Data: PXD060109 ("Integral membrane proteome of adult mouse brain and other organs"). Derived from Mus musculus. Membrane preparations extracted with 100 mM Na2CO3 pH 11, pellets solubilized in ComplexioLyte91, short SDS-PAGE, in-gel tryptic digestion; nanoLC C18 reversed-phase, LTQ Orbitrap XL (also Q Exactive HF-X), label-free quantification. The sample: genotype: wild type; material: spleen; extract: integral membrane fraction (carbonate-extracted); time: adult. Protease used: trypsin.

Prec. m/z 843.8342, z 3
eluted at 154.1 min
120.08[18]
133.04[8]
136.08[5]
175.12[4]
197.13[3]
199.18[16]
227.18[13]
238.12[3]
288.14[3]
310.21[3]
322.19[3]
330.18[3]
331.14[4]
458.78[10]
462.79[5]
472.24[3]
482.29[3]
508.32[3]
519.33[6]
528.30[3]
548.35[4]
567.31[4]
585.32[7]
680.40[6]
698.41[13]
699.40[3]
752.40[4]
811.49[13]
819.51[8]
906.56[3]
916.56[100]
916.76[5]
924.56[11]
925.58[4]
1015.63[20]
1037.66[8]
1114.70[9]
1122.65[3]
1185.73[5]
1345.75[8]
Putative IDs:
1) IITAEGIILLFC[+57.0215]AVVPGTLLLFR - secure, 99%
Modified residues: carbamidomethylation on C12; Calculated monoisotopic mass: 2528.4804 Da; Mass error: +0.1 ppm; Intensity explained: 84%; Backbone bonds with an ion: 15 of 22; Order not shown by the fragments: T3-E5, G17-L19
Fragment matches: {"175.12": "y1+", "322.19": "y2+", "548.35": "y4+", "819.51": "y7+", "916.56": "y8+", "458.78": "y8++", "1015.63": "y9+", "508.32": "y9++", "1114.70": "y10+", "1185.73": "y11+", "1345.75": "y12+", "227.18": "b2+", "528.30": "b5+", "585.32": "b6+", "698.41": "b7+", "811.49": "b8+", "1037.66": "b10+", "310.21": "b3-H2O+", "567.31": "b6-H2O+", "680.40": "b7-H2O+", "906.56": "b9-H2O+", "199.18": "a2+", "197.13": "int VP", "331.14": "int C[+57.0215]AV", "482.29": "int PGTLL", "120.08": "immonium F", "133.04": "immonium C(cam)"}